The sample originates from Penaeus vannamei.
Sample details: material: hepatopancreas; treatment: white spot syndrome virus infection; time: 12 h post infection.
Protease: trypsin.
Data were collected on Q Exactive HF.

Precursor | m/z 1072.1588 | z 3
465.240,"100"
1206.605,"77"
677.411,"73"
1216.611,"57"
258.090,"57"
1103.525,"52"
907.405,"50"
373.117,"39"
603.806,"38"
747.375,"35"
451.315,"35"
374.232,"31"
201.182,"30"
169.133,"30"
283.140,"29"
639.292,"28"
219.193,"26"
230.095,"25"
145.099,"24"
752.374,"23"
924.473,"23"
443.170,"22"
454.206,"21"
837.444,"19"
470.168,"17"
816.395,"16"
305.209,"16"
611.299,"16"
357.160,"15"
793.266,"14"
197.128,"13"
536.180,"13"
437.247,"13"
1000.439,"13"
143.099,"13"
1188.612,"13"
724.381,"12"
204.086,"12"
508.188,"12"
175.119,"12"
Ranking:
* [iTRAQ8plex]-C[Carbamidomethyl]PGQC[Carbamidomethyl]PVIPC[Carbamidomethyl]PDC[Carbamidomethyl]YPGQSC[Carbamidomethyl]PEK[iTRAQ8plex], probability 0.90
Molecular formula: C121[13C]14H212N36[15N]2O42S5
Monoisotopic mass: 3213.4635 Da
Mass error: -2.8 ppm
Backbone bonds with an ion: 10 of 21
Precursor neutral mass: 3213.455 Da
Annotation:
465.240 → b1
1206.605 → y8
677.411 → y3
1216.611 → b8
258.090 → int. C[Carbamidomethyl]P
1103.525 → b7
907.405 → b5
373.117 → int. C[Carbamidomethyl]PD
603.806 → y8^2+
747.375 → b4
451.315 → y1
169.133 → int. PV-CO
283.140 → int. PGQ
639.292 → int. PGQC[Carbamidomethyl]PV
230.095 → int. C[Carbamidomethyl]P-CO
924.473 → y5
443.170 → int. PGQC[Carbamidomethyl]
837.444 → y4
470.168 → int. PC[Carbamidomethyl]PD
357.160 → int. C[Carbamidomethyl]PV
793.266 → int. PC[Carbamidomethyl]PDC[Carbamidomethyl]Y
197.128 → int. PV
536.180 → int. PDC[Carbamidomethyl]Y
437.247 → a1
1188.612 → a8